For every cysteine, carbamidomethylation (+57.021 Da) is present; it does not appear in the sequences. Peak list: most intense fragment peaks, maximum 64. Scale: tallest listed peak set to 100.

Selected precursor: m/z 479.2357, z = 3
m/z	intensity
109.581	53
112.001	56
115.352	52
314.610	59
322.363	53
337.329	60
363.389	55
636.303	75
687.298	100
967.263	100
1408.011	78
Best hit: RDTGEQIEFANR, probability 0.60
Precursor neutral mass: 1434.685 Da
Peak assignments:
109.581	53	unassigned
112.001	56	unassigned
115.352	52	unassigned
314.610	59	unassigned
322.363	53	unassigned
337.329	60	unassigned
363.389	55	unassigned
636.303	75	y5
687.298	100	b6
967.263	100	unassigned
1408.011	78	unassigned

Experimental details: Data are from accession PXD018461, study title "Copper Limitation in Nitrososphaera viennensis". Source organism: Nitrososphaera viennensis EN76. The sample: strain: EN76; material: cells; treatment: copper limitation (TETA chelator); time: 13 days; extract: TRIzol protein extract. Digestion: trypsin. Instrument of acquisition: Q Exactive Plus. Charge deconvolution was applied to those fragments whose charge was readable.